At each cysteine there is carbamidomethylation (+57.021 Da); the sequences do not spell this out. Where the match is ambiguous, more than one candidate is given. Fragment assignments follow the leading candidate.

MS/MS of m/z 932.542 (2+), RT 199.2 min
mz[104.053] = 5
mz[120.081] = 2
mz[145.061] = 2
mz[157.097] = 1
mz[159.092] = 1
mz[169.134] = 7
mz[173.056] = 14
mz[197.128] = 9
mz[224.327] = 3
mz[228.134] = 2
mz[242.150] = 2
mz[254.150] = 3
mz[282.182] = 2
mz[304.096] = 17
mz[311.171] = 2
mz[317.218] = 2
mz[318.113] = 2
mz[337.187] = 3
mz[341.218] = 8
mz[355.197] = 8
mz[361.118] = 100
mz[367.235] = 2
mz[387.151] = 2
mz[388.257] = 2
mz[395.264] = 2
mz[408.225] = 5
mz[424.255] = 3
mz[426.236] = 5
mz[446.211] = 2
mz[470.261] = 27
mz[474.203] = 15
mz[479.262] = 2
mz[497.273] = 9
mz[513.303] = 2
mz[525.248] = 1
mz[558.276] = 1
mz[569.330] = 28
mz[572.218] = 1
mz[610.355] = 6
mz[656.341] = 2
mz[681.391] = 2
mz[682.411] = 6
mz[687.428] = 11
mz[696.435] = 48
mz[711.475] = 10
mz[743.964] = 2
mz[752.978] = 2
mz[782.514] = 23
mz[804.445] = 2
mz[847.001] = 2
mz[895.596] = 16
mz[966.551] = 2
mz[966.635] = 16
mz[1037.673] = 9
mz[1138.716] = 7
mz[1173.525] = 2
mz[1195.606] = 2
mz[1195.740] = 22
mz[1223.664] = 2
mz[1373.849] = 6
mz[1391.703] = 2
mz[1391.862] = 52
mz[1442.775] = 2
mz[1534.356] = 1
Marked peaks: y3 +AVK at 317.218 | y4 +A at 388.257 | y7 +PII at 711.475 | y8 +A at 782.514 | y9 +I at 895.596 | y10 +A at 966.635 | y11 +A at 1037.673 | y12 +T at 1138.716 | y13 +G at 1195.740 | y15 +PV at 1391.862 | y15++ at 696.435 | y16++ +L at 752.978 | y18++ +MG at 847.001 | y15-H2O at 1373.849 | y15-H2O++ at 687.428 | y16-H2O++ at 743.964 | int VG at 157.097 | int PV-CO at 169.134 | int PV at 197.128 | int AAV at 242.150 | int PVG at 254.150 | int IAP at 282.182 | int PVGT at 355.197 | int GLPV at 367.235 | int IAPI at 395.264 | int PVGTA at 426.236 | int PVGTAA at 497.273 | immonium M at 104.053
Likeliest peptide: (+42.01)-EMGLPVGTAAIAPIIAAVK
Confidence: 0.90
Molecular formula: C85H146N20O24S; Intensity explained: 51%; Bond coverage: 12 of 18; Taxon: Homo sapiens; Precursor neutral mass: 1863.069 Da; Stretches of unproven order: M2-G3, P5-V6, P13-I15, A17-K19

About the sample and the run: Sample species: Homo sapiens. Recorded for this sample: material: cells; strain: 143B.TK- and its rho0 derivative (mixed); method: SILAC labelling, Q Exactive; silac mix: rho0 cells versus parental 143B.TK- cells. Protease used: trypsin. The technique used to fragment the peptides was HCD.